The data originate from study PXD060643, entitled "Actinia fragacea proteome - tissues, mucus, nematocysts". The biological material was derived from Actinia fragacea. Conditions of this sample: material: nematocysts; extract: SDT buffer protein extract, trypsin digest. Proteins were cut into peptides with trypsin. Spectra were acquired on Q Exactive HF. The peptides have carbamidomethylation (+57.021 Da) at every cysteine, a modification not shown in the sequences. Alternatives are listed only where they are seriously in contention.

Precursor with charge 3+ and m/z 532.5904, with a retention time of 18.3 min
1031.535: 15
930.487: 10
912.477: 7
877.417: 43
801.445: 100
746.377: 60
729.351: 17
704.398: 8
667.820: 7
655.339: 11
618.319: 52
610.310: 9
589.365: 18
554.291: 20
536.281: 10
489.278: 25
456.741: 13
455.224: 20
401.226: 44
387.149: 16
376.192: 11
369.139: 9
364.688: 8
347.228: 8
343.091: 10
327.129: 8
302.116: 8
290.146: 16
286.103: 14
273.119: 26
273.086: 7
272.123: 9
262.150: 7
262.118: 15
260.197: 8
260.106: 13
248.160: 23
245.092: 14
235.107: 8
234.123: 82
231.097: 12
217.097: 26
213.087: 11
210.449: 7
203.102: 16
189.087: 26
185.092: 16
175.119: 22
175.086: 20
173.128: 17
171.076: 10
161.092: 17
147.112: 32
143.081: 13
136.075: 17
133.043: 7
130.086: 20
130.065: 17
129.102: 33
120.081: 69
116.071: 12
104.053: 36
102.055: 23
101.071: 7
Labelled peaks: nothing assigned
Rank 1: unassigned